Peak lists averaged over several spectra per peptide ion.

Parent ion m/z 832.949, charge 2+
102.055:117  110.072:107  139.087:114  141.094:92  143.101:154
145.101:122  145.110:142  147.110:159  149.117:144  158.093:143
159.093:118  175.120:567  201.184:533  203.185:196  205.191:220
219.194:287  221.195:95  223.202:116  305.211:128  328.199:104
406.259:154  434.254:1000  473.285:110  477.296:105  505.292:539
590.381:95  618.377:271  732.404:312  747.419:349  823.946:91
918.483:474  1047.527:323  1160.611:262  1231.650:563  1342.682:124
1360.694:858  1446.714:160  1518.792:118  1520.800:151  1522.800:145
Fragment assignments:
* 102.055 = immonium E
* 158.093 = y_1-NH3
* 159.093 = immonium W
* 175.120 = y_1
* 305.211 = intact tag
* 328.199 = y_3-NH3
* 406.259 = a_1
* 434.254 = b_1
* 473.285 = y_5
* 477.296 = a_2
* 505.292 = b_2
* 590.381 = a_3
* 618.377 = b_3
* 732.404 = y_8
* 747.419 = b_4
* 823.946 = prec-H2O 2+
* 918.483 = y_9
* 1047.527 = y_10
* 1160.611 = y_11
* 1231.650 = y_12
Candidate: (itraq8)-EALEWGTTGAGLR (near certain)
Modified residues: an iTRAQ 8-plex tag on the N-terminus; Theoretical neutral mass: 1663.8836 Da; Matched intensity: 59%; Cleavages seen: 7 of 12; Protein: NADH-quinone oxidoreductase subunit C/D (nuoC, P33599); Protein's organism: Escherichia coli; Order not fixed by the main ion series: G6-T8, G9-L12

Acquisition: The sample was obtained from Escherichia coli. Note that fragmentation was by HCD.